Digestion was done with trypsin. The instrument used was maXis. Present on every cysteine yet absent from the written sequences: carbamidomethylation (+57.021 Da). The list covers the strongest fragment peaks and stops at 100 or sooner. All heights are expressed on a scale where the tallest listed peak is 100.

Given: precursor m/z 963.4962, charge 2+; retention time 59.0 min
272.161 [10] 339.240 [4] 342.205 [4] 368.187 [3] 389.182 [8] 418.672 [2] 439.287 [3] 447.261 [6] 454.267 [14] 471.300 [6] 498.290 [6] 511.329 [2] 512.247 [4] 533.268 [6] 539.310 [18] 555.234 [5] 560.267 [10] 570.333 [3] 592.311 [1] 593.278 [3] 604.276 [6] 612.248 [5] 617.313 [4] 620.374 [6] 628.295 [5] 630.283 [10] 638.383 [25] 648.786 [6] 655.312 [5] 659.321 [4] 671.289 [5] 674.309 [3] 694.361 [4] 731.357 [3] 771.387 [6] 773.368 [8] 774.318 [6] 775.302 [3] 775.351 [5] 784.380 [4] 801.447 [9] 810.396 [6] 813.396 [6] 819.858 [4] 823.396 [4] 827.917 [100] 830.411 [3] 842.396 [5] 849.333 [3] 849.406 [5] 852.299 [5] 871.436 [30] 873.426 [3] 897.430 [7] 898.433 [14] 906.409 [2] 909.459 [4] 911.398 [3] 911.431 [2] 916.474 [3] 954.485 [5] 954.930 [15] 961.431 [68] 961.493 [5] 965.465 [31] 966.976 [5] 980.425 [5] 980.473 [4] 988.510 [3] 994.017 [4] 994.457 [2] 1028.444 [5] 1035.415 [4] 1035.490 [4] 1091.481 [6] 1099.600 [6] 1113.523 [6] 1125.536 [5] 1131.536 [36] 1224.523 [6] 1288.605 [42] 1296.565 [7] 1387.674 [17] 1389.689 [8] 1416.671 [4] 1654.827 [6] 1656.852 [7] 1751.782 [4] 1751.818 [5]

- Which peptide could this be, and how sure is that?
  1) ALSPGLVYDISTEEYIR: very high, 99%

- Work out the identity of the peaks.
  [(810.396, "y6"), (897.430, "y7"), (1125.536, "y9"), (1288.605, "y10"), (1387.674, "y11"), (1654.827, "y14"), (827.917, "y14^2"), (871.436, "y15^2"), (272.161, "b3"), (539.310, "b6"), (638.383, "b7"), (801.447, "b8"), (916.474, "b9"), (620.374, "b7-H2O"), (954.485, "parent-H2O^2")]

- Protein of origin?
  Subtilisin-like protease SBT1.8 (SBT1.8, Q9ZUF6), residues 603 to 619 (other genes whose proteins hold it: 4).

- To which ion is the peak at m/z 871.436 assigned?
  Identity of m/z 871.436: y15^2 - the last 15 residues (SPGLVYDISTEEYIR), charge 2+.

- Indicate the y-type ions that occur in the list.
  y6, y7, y9, y10, y11, y14 and y15.